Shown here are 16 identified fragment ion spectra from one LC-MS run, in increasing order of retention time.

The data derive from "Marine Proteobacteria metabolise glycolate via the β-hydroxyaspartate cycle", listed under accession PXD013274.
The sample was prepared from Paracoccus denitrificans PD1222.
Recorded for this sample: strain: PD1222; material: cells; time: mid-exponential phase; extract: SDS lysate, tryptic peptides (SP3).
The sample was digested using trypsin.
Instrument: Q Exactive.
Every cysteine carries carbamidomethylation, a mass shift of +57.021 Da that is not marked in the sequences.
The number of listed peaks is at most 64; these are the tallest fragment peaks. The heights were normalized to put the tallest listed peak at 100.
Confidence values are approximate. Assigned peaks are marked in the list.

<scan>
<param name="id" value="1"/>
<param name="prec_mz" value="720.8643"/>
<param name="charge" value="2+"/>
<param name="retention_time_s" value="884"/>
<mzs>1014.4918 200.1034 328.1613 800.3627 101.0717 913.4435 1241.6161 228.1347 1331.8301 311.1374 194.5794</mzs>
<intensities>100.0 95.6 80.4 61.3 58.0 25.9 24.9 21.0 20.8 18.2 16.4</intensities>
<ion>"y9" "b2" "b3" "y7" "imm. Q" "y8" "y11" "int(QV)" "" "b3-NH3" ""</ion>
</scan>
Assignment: AQQVTLSEQGSHR
Confidence: 90%
Modified residues: none; Calculated mass: 1439.7117 Da; Species: Paracoccus denitrificans

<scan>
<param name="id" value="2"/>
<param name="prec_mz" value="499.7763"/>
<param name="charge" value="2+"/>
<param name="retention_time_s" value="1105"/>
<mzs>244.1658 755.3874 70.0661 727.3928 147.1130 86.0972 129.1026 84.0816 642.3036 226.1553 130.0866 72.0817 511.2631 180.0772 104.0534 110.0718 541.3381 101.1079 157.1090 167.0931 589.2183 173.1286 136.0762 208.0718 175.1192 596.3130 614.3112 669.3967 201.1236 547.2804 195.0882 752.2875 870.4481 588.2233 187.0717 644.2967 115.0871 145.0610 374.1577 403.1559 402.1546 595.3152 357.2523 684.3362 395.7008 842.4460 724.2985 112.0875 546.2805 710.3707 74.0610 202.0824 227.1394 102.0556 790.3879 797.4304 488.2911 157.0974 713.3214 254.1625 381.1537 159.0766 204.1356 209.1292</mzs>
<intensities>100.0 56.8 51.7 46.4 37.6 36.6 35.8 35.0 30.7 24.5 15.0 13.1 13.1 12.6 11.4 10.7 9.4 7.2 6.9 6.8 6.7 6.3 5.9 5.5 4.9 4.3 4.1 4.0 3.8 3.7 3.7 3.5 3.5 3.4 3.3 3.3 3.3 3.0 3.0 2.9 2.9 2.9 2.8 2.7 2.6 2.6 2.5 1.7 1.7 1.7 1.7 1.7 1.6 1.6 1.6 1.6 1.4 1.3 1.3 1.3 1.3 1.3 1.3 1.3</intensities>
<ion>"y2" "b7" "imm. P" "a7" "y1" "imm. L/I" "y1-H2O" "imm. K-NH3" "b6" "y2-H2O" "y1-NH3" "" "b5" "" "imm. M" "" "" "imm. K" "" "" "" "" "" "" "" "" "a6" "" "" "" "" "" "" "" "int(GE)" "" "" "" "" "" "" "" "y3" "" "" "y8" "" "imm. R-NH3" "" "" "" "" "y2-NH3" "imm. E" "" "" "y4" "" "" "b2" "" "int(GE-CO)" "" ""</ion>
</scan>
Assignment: RPAGEMLPK
Confidence: 99%
Modified residues: none; Calculated mass: 997.5379 Da; Species: Paracoccus denitrificans

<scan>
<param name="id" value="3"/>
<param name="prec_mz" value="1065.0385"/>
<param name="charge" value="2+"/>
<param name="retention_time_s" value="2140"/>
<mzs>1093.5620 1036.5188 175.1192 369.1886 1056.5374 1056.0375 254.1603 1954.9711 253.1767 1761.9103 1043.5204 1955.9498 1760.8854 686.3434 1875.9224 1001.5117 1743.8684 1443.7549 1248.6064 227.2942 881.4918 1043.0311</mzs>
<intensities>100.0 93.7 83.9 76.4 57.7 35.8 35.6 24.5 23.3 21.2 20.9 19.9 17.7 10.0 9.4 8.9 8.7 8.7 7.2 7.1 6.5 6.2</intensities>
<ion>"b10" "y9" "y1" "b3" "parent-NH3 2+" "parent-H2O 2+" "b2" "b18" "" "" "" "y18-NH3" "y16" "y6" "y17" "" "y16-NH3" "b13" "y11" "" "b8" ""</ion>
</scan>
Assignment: RPDQTIAVPDHNVPTTPDR
Confidence: 90%
Modified residues: none; Calculated mass: 2128.0661 Da; Species: Paracoccus denitrificans

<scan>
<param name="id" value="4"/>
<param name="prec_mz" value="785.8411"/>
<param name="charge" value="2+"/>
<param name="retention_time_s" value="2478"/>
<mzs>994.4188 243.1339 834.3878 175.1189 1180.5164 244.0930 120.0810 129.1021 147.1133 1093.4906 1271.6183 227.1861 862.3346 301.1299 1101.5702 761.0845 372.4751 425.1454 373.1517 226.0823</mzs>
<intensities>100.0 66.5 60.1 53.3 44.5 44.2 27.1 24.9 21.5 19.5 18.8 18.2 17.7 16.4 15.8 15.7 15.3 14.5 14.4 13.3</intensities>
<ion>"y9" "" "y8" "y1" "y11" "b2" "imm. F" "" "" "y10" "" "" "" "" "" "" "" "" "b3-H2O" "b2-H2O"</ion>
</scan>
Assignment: ENFSVCSGCGANLR
Confidence: 90%
Modified residues: only the fixed ones; Calculated mass: 1569.6664 Da; Species: Paracoccus denitrificans

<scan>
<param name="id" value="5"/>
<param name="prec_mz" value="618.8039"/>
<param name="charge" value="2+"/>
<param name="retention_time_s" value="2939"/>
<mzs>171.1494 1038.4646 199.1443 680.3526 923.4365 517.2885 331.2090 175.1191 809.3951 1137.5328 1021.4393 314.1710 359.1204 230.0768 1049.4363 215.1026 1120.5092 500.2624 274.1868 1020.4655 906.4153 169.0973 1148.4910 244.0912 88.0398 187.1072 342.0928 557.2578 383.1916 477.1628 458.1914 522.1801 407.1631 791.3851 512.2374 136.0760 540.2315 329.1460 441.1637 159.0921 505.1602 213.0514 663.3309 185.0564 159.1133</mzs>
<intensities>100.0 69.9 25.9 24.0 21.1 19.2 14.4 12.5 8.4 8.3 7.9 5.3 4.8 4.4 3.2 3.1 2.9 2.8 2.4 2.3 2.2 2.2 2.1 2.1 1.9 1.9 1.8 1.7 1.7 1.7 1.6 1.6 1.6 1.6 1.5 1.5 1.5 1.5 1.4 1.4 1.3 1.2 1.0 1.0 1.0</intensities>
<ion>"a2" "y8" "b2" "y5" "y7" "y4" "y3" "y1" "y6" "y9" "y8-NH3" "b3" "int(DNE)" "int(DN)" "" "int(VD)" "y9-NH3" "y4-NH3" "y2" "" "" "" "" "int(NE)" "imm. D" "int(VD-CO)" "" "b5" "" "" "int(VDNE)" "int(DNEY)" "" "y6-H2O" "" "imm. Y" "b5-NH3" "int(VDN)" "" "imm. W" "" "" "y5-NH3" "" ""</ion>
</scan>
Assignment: VVDNEYWGVR
Confidence: 99%
Modified residues: none; Calculated mass: 1235.5935 Da; Species: Paracoccus denitrificans

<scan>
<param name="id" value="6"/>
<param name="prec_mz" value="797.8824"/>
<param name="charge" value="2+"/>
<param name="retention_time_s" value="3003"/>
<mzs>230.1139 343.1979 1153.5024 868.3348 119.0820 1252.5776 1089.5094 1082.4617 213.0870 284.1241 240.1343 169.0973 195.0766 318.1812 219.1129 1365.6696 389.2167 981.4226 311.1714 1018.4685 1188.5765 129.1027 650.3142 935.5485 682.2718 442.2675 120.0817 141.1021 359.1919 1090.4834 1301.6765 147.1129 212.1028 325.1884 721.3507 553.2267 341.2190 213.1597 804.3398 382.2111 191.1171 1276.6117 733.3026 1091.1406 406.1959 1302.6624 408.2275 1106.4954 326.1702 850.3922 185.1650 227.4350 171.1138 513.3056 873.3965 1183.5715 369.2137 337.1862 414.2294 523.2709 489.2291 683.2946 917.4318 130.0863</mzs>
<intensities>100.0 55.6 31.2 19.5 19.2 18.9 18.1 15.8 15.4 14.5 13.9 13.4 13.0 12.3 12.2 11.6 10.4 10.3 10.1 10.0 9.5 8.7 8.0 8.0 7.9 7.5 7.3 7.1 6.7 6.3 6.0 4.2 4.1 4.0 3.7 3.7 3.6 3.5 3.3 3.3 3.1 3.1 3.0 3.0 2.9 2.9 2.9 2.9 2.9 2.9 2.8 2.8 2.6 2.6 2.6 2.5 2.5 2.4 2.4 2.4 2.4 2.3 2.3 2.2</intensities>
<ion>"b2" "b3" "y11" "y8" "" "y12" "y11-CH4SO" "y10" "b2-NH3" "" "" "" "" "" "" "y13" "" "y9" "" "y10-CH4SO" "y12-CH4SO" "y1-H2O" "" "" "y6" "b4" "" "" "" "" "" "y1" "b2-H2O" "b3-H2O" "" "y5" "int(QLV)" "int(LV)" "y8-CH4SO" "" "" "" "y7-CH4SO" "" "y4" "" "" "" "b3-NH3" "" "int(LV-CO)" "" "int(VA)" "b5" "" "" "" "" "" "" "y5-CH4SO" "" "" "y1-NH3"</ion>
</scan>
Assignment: TQLVATLADEM(ox)GSDK
Confidence: 99%
Modified residues: oxidation on M11; Calculated mass: 1593.7556 Da; Species: Paracoccus denitrificans
Further peaks fit a co-eluting peptide: FAVAVQQEAGPDAYK (2+), giving 219.11 (b2) | 318.18 (b3) | 389.22 (b4) | 650.31 (y6) | 721.35 (y7) | 850.39 (y8) | 1276.61 (y12)

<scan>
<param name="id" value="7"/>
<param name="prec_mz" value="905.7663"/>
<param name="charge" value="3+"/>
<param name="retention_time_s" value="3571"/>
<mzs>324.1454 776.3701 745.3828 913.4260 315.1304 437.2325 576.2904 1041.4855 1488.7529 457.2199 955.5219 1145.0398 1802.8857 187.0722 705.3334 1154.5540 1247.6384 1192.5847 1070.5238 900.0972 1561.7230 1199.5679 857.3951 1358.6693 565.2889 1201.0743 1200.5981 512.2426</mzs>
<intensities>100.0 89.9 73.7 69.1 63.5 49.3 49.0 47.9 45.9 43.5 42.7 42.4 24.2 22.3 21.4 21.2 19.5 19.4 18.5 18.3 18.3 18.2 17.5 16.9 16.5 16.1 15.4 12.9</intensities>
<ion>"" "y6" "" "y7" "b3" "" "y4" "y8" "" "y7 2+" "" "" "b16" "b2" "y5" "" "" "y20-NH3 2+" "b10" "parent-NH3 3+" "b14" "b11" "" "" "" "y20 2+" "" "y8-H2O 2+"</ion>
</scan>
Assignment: DAQLSNDRVAEQSFLQHAEHYTR
Confidence: 90%
Modified residues: none; Calculated mass: 2714.2797 Da; Species: Paracoccus denitrificans

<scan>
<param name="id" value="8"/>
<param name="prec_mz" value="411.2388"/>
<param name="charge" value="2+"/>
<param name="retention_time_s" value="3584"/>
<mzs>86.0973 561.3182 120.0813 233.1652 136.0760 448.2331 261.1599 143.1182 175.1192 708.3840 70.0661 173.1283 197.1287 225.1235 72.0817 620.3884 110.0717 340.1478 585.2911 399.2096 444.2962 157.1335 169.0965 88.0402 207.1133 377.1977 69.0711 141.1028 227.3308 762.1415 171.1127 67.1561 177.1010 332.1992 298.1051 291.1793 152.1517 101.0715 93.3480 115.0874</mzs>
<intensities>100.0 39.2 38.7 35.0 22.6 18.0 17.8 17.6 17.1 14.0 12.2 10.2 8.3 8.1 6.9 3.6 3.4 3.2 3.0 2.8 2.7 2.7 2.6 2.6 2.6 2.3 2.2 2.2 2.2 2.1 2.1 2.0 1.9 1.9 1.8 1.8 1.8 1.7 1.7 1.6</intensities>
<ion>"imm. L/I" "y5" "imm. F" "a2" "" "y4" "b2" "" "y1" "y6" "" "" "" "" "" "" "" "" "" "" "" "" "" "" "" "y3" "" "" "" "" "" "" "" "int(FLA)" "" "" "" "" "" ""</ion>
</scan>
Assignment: IFLAAMR
Confidence: 99%
Modified residues: none; Calculated mass: 820.4629 Da; Species: Paracoccus denitrificans

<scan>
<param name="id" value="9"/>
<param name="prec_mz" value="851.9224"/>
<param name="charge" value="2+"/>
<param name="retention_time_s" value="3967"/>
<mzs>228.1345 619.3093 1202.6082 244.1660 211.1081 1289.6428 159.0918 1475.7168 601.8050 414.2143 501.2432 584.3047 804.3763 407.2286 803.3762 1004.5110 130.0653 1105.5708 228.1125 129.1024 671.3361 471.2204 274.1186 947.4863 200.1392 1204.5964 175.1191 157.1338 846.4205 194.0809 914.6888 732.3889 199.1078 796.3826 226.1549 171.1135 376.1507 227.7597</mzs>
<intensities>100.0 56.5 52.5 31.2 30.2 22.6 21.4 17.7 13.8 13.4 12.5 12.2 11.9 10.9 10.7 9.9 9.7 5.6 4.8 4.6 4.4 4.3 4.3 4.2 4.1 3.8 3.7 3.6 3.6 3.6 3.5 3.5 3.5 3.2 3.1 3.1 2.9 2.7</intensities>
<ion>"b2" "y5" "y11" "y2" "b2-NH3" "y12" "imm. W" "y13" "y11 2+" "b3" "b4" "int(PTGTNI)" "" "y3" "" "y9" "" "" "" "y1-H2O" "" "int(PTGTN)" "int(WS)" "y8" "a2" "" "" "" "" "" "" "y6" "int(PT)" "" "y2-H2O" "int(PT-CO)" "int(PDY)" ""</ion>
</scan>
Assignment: VQWSPTGTNIPDYPK
Confidence: 99%
Modified residues: none; Calculated mass: 1701.8362 Da; Species: Paracoccus denitrificans

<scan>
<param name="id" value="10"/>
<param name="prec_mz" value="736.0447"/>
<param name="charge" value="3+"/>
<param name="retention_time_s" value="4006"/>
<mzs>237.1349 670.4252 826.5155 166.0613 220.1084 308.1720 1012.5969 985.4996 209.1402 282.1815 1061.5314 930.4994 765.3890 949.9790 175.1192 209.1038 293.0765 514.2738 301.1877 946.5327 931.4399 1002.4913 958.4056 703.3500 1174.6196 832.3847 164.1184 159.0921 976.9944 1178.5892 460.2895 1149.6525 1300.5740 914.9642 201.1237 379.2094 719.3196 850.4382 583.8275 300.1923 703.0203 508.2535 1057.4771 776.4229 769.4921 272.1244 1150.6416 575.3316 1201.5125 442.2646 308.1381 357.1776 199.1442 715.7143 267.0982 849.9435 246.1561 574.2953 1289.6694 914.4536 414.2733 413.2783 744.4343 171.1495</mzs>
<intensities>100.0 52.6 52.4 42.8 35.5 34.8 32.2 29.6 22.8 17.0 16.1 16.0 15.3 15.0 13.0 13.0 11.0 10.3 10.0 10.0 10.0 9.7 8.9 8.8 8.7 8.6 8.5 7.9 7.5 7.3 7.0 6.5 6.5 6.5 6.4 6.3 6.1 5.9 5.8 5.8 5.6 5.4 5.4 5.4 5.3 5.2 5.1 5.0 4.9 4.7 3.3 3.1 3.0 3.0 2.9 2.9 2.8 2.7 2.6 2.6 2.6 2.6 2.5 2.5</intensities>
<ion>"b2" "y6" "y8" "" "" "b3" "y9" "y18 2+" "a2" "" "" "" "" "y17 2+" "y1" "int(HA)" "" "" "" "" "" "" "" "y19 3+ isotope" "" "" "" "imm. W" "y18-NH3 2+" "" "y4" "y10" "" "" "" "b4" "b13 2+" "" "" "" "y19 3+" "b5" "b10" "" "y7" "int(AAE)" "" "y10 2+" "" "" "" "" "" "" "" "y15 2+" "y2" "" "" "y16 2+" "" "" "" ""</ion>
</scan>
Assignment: VHAAEASYNNHWGVPLTLAR
Confidence: 99%
Modified residues: none; Calculated mass: 2205.1079 Da; Species: Paracoccus denitrificans

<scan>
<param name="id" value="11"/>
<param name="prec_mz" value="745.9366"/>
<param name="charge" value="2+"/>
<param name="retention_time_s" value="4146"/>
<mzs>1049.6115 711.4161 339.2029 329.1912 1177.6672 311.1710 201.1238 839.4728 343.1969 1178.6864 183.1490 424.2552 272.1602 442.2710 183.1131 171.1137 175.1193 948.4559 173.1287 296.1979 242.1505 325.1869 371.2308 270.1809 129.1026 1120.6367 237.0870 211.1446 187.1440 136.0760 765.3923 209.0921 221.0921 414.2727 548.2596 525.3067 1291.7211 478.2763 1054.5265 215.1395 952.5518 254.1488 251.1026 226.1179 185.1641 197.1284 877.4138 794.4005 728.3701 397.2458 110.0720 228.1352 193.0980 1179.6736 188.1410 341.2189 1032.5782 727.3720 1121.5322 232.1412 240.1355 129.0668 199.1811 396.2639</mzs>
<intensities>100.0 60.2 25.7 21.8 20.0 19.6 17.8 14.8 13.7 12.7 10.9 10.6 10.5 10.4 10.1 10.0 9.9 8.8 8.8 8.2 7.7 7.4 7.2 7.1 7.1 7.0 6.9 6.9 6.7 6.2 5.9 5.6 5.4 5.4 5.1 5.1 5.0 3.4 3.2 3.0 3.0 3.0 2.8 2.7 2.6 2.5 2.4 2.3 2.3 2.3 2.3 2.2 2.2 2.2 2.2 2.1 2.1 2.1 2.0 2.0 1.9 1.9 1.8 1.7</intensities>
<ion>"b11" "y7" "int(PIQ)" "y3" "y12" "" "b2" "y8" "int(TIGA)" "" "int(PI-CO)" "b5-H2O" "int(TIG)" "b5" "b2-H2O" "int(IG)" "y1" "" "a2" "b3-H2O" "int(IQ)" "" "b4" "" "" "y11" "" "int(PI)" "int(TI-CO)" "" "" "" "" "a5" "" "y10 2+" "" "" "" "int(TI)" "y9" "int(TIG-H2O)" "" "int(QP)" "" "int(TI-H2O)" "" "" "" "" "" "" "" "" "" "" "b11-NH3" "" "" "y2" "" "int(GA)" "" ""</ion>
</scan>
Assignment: VTIGAPIQPATLPGR
Confidence: 99%
Modified residues: none; Calculated mass: 1489.8617 Da; Species: Paracoccus denitrificans

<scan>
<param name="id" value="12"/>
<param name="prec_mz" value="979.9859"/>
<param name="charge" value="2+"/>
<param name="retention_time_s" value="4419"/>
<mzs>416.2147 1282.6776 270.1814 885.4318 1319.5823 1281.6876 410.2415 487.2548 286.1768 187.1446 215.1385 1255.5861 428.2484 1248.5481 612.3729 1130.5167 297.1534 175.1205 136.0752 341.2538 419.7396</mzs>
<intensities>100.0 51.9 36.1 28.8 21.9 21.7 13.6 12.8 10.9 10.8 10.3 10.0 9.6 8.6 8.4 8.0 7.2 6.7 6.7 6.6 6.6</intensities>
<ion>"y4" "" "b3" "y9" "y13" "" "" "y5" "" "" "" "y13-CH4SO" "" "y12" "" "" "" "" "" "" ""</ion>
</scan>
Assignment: VGIVSALAM(ox)DTPETAAPGDK
Confidence: 90%
Modified residues: oxidation on M9; Calculated mass: 1957.9667 Da; Species: Paracoccus denitrificans

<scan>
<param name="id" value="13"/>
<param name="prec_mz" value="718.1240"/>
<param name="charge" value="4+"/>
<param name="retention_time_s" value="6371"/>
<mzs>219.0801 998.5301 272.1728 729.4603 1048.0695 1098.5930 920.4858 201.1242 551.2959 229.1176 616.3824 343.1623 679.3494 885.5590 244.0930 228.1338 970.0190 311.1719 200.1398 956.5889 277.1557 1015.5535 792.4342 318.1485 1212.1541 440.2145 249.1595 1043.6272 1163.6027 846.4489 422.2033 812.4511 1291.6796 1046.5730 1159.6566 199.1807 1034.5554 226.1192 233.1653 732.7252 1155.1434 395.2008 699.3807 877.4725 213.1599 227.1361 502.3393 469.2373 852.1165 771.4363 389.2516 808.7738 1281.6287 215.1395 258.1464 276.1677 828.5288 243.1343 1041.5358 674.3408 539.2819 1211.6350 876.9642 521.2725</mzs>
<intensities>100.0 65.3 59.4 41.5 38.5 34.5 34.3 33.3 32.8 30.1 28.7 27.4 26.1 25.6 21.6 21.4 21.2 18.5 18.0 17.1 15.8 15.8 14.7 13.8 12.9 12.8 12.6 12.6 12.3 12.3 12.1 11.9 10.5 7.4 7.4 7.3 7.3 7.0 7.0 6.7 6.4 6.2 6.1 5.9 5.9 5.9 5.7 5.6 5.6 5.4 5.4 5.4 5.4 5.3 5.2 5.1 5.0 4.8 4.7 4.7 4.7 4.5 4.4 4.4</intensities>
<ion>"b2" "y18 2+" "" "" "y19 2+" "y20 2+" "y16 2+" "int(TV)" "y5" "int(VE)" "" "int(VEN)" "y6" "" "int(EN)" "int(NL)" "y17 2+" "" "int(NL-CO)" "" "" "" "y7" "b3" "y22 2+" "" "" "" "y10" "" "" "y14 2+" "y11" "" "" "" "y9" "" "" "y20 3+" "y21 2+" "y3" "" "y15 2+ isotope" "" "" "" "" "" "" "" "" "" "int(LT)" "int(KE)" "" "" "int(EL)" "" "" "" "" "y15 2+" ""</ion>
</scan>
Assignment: SMVENLTVGVSEGFKKELEIQGVGYR
Confidence: 99%
Modified residues: none; Calculated mass: 2868.4691 Da; Species: Paracoccus denitrificans

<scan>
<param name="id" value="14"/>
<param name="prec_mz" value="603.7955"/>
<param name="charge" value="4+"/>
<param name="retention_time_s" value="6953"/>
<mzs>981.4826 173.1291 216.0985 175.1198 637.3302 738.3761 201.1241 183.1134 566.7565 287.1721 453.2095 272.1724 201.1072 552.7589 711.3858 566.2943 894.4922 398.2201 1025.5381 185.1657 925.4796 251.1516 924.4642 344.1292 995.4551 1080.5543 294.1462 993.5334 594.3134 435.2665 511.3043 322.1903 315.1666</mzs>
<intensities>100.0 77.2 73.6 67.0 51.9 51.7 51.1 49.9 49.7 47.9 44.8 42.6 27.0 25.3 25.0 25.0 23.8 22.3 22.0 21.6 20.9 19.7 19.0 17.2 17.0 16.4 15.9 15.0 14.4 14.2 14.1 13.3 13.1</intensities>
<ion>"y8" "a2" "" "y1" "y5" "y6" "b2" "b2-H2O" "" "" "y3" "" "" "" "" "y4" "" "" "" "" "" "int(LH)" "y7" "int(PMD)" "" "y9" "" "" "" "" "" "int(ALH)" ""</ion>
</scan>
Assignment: LSPMDALHCVAHVGWTALYDR
Confidence: 90%
Modified residues: only the fixed ones; Calculated mass: 2411.1515 Da; Species: Paracoccus denitrificans

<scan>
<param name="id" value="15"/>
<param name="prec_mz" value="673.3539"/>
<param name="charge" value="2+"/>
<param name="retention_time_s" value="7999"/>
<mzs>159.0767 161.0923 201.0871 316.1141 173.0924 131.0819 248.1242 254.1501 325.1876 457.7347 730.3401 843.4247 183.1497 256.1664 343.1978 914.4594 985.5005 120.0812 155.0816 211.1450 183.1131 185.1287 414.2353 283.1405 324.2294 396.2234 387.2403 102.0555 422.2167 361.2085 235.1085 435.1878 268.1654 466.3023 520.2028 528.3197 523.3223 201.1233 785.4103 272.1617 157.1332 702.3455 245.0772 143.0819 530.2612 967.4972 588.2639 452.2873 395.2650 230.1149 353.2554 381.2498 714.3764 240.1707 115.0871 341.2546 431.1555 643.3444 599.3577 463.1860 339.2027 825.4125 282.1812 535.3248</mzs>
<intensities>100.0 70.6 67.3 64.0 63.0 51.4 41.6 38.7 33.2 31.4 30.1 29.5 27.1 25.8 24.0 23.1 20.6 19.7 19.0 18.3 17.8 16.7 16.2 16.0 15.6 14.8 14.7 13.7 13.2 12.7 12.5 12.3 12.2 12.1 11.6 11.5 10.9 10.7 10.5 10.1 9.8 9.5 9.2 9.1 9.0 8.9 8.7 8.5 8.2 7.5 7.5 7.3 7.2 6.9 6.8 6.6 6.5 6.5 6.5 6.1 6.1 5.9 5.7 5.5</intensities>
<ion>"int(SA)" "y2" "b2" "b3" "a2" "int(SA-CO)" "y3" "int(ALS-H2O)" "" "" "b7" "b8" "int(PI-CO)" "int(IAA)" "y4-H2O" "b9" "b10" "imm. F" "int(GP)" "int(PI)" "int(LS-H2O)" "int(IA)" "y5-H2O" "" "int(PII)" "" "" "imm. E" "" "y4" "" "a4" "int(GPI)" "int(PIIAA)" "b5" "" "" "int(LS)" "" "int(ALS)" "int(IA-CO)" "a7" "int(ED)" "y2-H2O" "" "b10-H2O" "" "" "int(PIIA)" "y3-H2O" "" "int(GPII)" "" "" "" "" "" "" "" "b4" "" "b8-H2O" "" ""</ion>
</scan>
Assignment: AEDFGPIIAALSAA
Confidence: 99%
Modified residues: none; Calculated mass: 1344.6925 Da; Species: Paracoccus denitrificans

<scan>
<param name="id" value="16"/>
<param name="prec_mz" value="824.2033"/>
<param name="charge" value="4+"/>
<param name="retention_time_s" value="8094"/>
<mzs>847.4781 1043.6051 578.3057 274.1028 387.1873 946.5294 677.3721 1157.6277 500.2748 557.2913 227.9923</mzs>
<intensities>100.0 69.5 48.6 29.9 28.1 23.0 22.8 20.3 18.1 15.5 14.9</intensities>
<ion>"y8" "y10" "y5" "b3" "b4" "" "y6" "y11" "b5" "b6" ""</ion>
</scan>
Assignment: SADLLGPSGLPYRPCAGVVLINPVGLVFAGQR
Confidence: 90%
Modified residues: only the fixed ones; Calculated mass: 3292.7754 Da; Species: Paracoccus denitrificans